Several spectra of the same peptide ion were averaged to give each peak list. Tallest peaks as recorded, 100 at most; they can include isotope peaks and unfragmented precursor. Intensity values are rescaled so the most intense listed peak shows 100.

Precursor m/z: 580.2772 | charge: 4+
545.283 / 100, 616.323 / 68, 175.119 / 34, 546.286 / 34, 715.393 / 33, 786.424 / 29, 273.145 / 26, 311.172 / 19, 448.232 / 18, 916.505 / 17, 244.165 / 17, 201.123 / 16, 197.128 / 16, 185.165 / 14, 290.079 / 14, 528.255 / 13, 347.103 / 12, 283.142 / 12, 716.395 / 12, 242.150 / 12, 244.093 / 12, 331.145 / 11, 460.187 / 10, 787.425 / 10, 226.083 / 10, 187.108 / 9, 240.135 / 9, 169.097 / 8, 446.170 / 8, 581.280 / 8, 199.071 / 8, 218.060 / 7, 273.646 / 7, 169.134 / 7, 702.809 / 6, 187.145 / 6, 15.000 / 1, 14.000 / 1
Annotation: y1 = 175.119 | y3 = 448.232 | y4 = 545.283 | y4^2+ = 273.145 | y5 = 616.323 | y6 = 715.393 | y7 = 786.424 | b3 = 331.145 | b4 = 460.187 | b12^2+ = 702.809 | y4-NH3 = 528.255 | internal AP = 169.097 | internal VT = 201.123 | internal GC(+57.02) = 218.060 | internal AVA = 242.150 | internal C(+57.02)E = 290.079 | internal GC(+57.02)E = 347.103 | internal GC(+57.02)EV = 446.170 | y4^2+ isotope = 273.646 | y4 isotope = 546.286 | y6 isotope = 716.395 | y7 isotope = 787.425
Proposed peptide: LGC(+57.02)EVTEGKDEWQAVAPSWR, probability 90%
Modified residues: carbamidomethylation on C3
Chemical formula: C101H152N28O33S
Monoisotopic mass: 2317.0797 Da
Intensity explained: 75%
Cleavages seen: 9 of 19
From protein: Phenylalanine--tRNA ligase beta subunit (pheT, P07395)
Position in protein: 433-452
Taxon: Escherichia coli
Residues whose order the peaks leave open: L1-C3, V5-W12, S18-W19

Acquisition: Sample: Escherichia coli. Method used for fragmentation: HCD.